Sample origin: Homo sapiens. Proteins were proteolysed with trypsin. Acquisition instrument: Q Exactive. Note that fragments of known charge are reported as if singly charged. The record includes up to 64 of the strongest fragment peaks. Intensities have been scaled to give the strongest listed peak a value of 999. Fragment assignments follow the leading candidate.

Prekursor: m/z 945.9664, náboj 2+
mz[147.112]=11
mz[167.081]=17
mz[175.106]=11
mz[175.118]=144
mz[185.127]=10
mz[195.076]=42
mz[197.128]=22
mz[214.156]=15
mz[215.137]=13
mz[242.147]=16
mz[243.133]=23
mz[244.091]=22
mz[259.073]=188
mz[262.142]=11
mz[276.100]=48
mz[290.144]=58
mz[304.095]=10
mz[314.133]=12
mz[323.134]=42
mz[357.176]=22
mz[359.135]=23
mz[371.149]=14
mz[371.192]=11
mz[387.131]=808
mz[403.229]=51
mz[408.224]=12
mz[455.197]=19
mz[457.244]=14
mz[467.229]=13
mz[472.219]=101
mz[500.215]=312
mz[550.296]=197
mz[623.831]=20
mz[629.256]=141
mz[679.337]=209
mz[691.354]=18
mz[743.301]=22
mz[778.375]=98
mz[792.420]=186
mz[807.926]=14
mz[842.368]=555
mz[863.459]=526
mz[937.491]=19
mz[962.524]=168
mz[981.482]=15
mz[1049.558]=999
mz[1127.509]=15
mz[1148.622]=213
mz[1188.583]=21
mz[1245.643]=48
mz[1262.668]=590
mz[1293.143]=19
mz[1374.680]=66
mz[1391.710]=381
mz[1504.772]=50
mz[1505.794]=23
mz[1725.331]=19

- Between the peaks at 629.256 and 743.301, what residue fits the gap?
  The match is asparagine (N): gap 114.045, residue mass 114.043.

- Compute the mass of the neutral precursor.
  Neutral mass = 2 × (m/z − 1.00728) = 1889.918 Da.

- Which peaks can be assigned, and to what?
  175.12 is y1; 185.13 is internal AL; 195.08 is b2-CH4SO; 214.16 is internal QL-CO; 215.14 is internal LE-CO; 242.15 is internal QL; 243.13 is internal LE; 244.09 is internal EN; 259.07 is b2; 276.10 is internal M[Oxidation]Q; 290.14 is y2; 323.13 is b3-CH4SO; 357.18 is internal LEN; 359.14 is a3; 371.19 is internal QLE; 387.13 is b3; 403.23 is y3; 472.22 is a4; 500.22 is b4; 550.30 is y4; 629.26 is b5; 679.34 is y5; 743.30 is b6; 792.42 is y6; 807.93 is y14-H2O++; 842.37 is b7; 863.46 is y7; 962.52 is y8; 1049.56 is y9; 1148.62 is y10; 1245.64 is y11-NH3; 1262.67 is y11; 1374.68 is y12-NH3; 1391.71 is y12

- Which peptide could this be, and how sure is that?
  [Gln->pyro-Glu]-QM[Oxidation]QLENVSVALEFLDR
Probability: 99%

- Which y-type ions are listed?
  y1, y2, y3, y4, y5, y6, y7, y8, y9, y10, y11 and y12.

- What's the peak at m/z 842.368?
  m/z 842.368 = b7; the first 7 residues (QMQLENV), charge 1+.

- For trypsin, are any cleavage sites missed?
  It has none.

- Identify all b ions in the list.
  b2, b3, b4, b5, b6 and b7.